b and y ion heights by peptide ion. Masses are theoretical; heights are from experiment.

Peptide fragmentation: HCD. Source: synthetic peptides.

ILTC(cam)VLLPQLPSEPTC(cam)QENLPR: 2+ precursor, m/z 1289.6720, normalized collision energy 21
272.172   17 <y2> / 385.256   2 <y3> / 499.299   2 <y4> / 587.322   16 <b5> / 628.341   2 <y5>
700.406   55 <b6> / 813.490   100 <b7> / 883.431   8 <y15^2> / 910.543   1 <b8> / 939.973   4 <y16^2>
996.515   3 <y17^2> / 1038.602   7 <b9> / 1114.531   15 <y9> / 1151.686   29 <b10> / 1176.588   2 <y20^2>
1243.574   2 <y10> / 1427.658   44 <y12> / 1464.813   4 <b13> / 1540.742   5 <y13> / 1765.854   79 <y15>
1878.938   5 <y16> / 1992.022   2 <y17>

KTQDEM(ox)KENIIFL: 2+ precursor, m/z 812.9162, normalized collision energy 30
132.102   2 <y1> / 230.150   11 <b2> / 279.170   54 <y2> / 358.208   9 <b3> / 392.254   6 <y3>
473.235   23 <b4> / 503.729   7 <b8^2> / 560.751   42 <b9^2> / 602.278   13 <b5> / 617.293   100 <b10^2>
673.835   71 <b11^2> / 747.369   30 <b12^2> / 749.313   17 <b6> / 877.408   8 <b7> / 1006.451   10 <b8>
1120.494   9 <b9> / 1152.597   4 <y9> / 1233.578   14 <b10> / 1346.662   8 <b11>

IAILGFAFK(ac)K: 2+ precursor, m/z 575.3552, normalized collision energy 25
147.113   5 <y1> / 185.128   32 <b2> / 298.213   57 <b3> / 317.218   7 <y2> / 411.297   15 <b4>
426.753   3 <y7^2> / 464.287   9 <y3> / 468.318   4 <b5> / 483.295   20 <y8^2> / 502.302   4 <b9^2>
518.813   2 <y9^2> / 535.324   13 <y4> / 615.386   4 <b6> / 682.392   21 <y5> / 686.424   3 <b7>
739.414   100 <y6> / 833.492   1 <b8> / 852.498   58 <y7> / 965.582   27 <y8> / 1003.598   3 <b9>
1036.619   10 <y9>

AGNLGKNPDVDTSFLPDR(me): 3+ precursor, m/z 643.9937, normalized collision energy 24
189.135   10 <y1> / 243.109   29 <b3> / 257.653   3 <y4^2> / 331.187   4 <y5^2> / 356.193   19 <b4>
374.703   3 <y6^2> / 401.214   100 <y3> / 413.214   1 <b5> / 425.227   8 <y7^2> / 434.220   26 <b9^2>
482.740   1 <y8^2> / 483.754   12 <b10^2> / 514.298   61 <y4> / 532.275   3 <y9^2> / 541.267   21 <b11^2>
591.791   36 <b12^2> / 635.307   10 <b13^2> / 638.314   49 <y11^2> / 655.352   14 <b7> / 661.367   80 <y5>
695.336   5 <y12^2> / 708.841   7 <b14^2> / 748.399   65 <y6> / 752.405   4 <b8> / 759.383   3 <y13^2>
765.383   6 <b15^2> / 787.894   50 <y14^2> / 844.436   12 <y15^2> / 849.446   27 <y7> / 867.432   25 <b9>
901.458   1 <y16^2> / 964.473   39 <y8> / 966.500   17 <b10> / 1063.542   7 <y9> / 1081.527   16 <b11>
1182.575   3 <b12> / 1269.607   4 <b13>

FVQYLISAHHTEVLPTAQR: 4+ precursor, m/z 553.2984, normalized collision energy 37
175.119   13 <y1> / 247.144   14 <b2> / 286.661   31 <y5^2> / 303.178   2 <y2> / 374.215   18 <y3>
375.203   21 <b3> / 475.262   32 <y4> / 538.266   9 <b4> / 572.315   100 <y5> / 649.338   3 <b11^2>
651.350   5 <b5> / 685.399   6 <y6> / 713.859   6 <b12^2> / 723.876   2 <y13^2> / 763.394   3 <b13^2>
913.510   3 <y8> / 1014.558   7 <y9> / 1151.617   10 <y10>

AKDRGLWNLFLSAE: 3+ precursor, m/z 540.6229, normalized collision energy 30
148.060   100 <y1> / 200.139   5 <b2> / 219.098   39 <y2> / 306.130   6 <y3> / 414.230   2 <b7^2>
419.214   1 <y4> / 471.251   11 <b8^2> / 527.793   55 <b9^2> / 528.289   29 <b5> / 601.327   54 <b10^2>
641.373   3 <b6> / 657.870   19 <b11^2> / 701.385   13 <b12^2> / 736.904   5 <b13^2> / 827.452   3 <b7>
941.495   5 <b8> / 1054.579   7 <b9> / 1201.648   4 <b10>

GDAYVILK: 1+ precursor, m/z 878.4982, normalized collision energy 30
147.113   16 <y1> / 244.093   23 <b3> / 260.197   26 <y2> / 373.281   47 <y3> / 407.156   60 <b4>
472.349   17 <y4> / 506.225   100 <b5> / 619.309   42 <b6> / 635.413   5 <y5> / 706.450   15 <y6>
732.393   6 <b7>

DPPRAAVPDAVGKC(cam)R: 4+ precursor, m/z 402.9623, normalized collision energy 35
175.119   11 <y1> / 213.087   39 <b2> / 232.126   2 <y3^2> / 260.637   13 <y4^2> / 301.489   8 <y8^3>
304.661   4 <b6^2> / 310.171   12 <y5^2> / 335.150   15 <y2> / 345.689   14 <y6^2> / 354.195   7 <b7^2>
402.722   8 <b8^2> / 403.203   9 <y7^2> / 451.729   33 <y8^2> / 460.235   3 <b9^2> / 463.245   9 <y3>
466.254   14 <y13^3> / 520.266   100 <y4> / 608.315   5 <b6> / 619.334   21 <y5> / 690.372   18 <y6>
707.383   26 <b7> / 804.436   3 <b8> / 805.398   16 <y7> / 902.451   4 <y8>

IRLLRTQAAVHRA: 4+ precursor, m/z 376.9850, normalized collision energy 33
192.111   27 <y3^2> / 241.645   5 <y4^2> / 246.156   18 <y2> / 270.192   6 <b2> / 277.164   1 <y5^2>
326.734   7 <b5^2> / 377.258   7 <b6^2> / 383.215   100 <y3> / 383.277   4 <b3> / 441.288   80 <b7^2>
476.806   57 <b8^2> / 482.283   43 <y4> / 496.361   2 <b4> / 512.325   40 <b9^2> / 553.320   10 <y5>
624.358   5 <y6>

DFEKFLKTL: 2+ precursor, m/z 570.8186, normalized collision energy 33
132.102   21 <y1> / 233.150   100 <y2> / 263.103   55 <b2> / 361.245   34 <y3> / 375.250   5 <y6^2>
392.145   22 <b3> / 439.771   6 <y7^2> / 454.747   2 <b7^2> / 474.329   10 <y4> / 505.271   45 <b8^2>
513.305   14 <y8^2> / 520.240   17 <b4> / 621.397   16 <y5> / 667.309   42 <b5> / 749.492   22 <y6>
780.393   41 <b6> / 878.535   17 <y7> / 908.488   11 <b7> / 1009.535   3 <b8>

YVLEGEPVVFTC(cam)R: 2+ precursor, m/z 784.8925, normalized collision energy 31
175.119   3 <y1> / 263.139   47 <b2> / 335.150   2 <y2> / 376.223   9 <b3> / 436.197   7 <y3>
439.731   6 <y7^2> / 505.266   3 <b4> / 562.287   2 <b5> / 583.266   15 <y4> / 682.334   11 <y5>
691.330   2 <b6> / 781.403   4 <y6> / 878.455   100 <y7> / 1007.498   8 <y8> / 1064.519   42 <y9>
1193.562   23 <y10> / 1306.646   19 <y11>

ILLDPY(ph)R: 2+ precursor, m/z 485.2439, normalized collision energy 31
175.119   7 <y1> / 227.175   30 <b2> / 515.201   100 <y3> / 630.228   23 <y4> / 743.312   52 <y5>
856.396   15 <y6>

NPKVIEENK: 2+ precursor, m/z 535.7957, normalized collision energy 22
147.113   10 <y1> / 212.103   4 <b2> / 261.156   29 <y2> / 340.198   4 <b3> / 390.198   12 <y3>
430.248   100 <y7^2> / 439.266   8 <b4> / 478.774   38 <y8^2> / 519.241   4 <y4> / 552.350   2 <b5>
632.325   15 <y5> / 681.393   15 <b6> / 731.393   23 <y6> / 810.436   21 <b7> / 859.488   10 <y7>
924.479   8 <b8>

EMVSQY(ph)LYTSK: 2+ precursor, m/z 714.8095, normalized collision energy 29
147.113   5 <y1> / 234.145   12 <y2> / 261.090   44 <b2> / 335.193   15 <y3> / 360.159   6 <b3>
447.191   1 <b4> / 491.718   8 <y7^2> / 498.256   18 <y4> / 535.234   25 <y8^2> / 584.768   9 <y9^2>
611.340   13 <y5> / 854.370   38 <y6> / 982.428   16 <y7> / 1069.460   100 <y8> / 1168.529   27 <y9>